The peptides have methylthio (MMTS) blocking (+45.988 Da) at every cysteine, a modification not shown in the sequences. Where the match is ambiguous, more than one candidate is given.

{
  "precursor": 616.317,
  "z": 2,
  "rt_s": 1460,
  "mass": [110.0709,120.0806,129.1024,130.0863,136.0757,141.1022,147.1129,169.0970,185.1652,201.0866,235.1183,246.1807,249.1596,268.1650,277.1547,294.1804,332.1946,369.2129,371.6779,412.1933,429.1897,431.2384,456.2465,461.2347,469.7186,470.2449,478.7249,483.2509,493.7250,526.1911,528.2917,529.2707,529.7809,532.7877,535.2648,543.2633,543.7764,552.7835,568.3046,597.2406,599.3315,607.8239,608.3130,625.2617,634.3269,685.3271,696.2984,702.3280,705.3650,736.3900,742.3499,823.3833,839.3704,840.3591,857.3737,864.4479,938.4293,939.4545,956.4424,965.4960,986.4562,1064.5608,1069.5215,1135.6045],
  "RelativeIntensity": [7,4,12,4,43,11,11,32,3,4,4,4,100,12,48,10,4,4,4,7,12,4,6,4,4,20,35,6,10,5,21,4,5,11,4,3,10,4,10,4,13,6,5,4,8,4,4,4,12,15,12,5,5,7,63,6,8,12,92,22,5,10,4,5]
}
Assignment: YIVNGSHEANK, probability 90%
PTMs: none
Formula: C53H82N16O18
Monoisotopic mass: 1230.5993 Da
Intensity explained: 33%
Bonds covered: 7 of 10
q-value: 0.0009
Residues the ladder does not order: Y1-I2, V3-N4, A9-N10
Marked peaks: 147.11 is y1, 332.19 is y3, 461.23 is y4, 685.33 is y6, 742.35 is y7, 371.68 is y7++, 277.15 is b2, 634.33 is b6, 129.10 is y1-H2O, 130.09 is y1-NH3, 839.37 is y8-NH3, 938.43 is y9-NH3, 469.72 is y9-NH3++, 249.16 is a2, 110.07 is imm(H), 136.08 is imm(Y)

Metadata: This sample is of Rattus norvegicus origin. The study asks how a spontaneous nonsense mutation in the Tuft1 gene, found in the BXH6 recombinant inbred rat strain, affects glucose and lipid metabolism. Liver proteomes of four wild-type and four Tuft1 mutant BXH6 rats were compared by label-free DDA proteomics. Liver powder solubilised in 1% SDS, reduced with TCEP, alkylated with MMTS, SP4 cleanup, Lys-C/trypsin digestion, C18 desalting; 50 cm C18 nanoLC, 120 min gradient, Orbitrap Exploris 480 DDA with FAIMS (-40/-60 V). Sample details: strain: BXH6 recombinant inbred; material: liver; genotype: Tuft1 nonsense mutant. Digestion protease: trypsin. Setup: Orbitrap Exploris 480, HCD.